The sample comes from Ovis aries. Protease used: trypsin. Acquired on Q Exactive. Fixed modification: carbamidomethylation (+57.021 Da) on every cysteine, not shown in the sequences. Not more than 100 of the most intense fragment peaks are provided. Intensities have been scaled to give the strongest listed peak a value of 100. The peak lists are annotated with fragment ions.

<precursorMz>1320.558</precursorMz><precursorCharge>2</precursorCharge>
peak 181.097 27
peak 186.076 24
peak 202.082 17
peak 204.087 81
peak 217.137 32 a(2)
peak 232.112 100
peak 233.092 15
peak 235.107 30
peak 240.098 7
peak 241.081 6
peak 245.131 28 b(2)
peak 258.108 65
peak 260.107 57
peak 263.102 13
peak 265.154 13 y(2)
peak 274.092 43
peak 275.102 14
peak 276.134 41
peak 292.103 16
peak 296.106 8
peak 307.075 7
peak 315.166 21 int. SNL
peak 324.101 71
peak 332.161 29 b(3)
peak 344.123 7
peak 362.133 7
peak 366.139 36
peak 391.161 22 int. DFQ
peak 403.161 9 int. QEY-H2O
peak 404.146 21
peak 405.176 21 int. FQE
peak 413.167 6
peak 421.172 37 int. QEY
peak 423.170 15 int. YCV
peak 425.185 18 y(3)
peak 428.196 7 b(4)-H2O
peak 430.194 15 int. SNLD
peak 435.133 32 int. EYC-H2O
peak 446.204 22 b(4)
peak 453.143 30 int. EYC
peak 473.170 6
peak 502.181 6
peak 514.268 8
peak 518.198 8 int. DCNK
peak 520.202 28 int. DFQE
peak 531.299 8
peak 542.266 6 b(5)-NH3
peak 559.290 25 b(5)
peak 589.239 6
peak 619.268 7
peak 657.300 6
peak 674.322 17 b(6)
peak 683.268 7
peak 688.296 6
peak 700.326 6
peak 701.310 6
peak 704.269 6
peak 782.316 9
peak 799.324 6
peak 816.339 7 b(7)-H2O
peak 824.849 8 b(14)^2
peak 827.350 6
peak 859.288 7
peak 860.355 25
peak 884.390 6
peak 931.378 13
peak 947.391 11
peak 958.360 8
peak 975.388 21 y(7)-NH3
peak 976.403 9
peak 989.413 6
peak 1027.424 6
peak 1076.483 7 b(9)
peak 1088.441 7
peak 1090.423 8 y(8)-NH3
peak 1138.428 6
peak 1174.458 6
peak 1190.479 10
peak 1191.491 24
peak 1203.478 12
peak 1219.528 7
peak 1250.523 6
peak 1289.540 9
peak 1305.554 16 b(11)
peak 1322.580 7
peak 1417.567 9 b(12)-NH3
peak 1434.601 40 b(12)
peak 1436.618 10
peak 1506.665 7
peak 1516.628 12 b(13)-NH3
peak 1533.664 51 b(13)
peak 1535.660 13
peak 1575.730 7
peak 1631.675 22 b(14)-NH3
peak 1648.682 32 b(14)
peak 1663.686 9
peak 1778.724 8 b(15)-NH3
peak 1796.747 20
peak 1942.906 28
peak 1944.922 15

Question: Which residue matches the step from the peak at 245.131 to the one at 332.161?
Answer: The separation is 87.030, consistent with serine (S) at residue mass 87.032.

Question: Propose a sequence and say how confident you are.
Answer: LMSNLDCNKDNEVDFQEYCVF (high, 99%)